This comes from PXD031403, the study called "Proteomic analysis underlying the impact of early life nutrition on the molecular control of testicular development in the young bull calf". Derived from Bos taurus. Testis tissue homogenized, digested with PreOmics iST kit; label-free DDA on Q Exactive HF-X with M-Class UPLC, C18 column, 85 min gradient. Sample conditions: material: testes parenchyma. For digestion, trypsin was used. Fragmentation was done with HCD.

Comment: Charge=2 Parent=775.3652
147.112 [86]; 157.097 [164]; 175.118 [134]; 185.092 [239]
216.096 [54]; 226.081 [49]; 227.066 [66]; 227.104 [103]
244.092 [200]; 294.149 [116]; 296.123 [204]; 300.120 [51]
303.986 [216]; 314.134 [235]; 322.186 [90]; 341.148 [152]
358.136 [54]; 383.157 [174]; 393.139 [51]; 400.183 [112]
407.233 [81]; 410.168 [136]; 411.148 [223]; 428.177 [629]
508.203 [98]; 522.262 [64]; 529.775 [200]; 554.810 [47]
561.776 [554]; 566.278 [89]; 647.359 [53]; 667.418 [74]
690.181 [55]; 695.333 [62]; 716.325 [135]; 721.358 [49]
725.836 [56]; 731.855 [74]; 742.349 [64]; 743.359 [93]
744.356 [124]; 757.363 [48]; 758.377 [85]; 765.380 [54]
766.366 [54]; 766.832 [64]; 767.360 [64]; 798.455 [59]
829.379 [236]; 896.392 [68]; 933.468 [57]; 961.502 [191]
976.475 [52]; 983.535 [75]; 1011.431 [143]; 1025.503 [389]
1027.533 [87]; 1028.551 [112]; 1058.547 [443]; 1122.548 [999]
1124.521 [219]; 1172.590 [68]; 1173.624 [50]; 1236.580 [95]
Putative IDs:
1) SPENPPVSGYDIM[+15.9949]K, probability 0.99
Modifications: oxidation on M13
Molecular formula: C67H104N16O24S
Calculated mass: 1548.7130 Da
Matched intensity: 68%
Bonds covered: 11 of 13
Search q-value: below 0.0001
Observed mass: 1548.716 Da
Order not fixed by the main ion series: P6-V7, G9-Y10
Fragment matches:
147.112: y1
294.149: y2
407.233: y3
522.262: y4
742.349: y6
829.379: y7
1025.503: y9
1122.548: y10
561.776: y10(2+)
1236.580: y11
731.855: y13(2+)
185.092: b2
314.134: b3
428.177: b4
721.358: b7
765.380: y7-64
961.502: y9-64
1058.547: y10-64
1172.590: y11-64
296.123: b3-18
410.168: b4-18
411.148: b4-17
508.203: b5-17
1011.431: b10-17
157.097: a2
400.183: a4
766.366: p-18(2+)
226.081: internal EN-18
227.104: internal PE
244.092: internal EN
341.148: internal PEN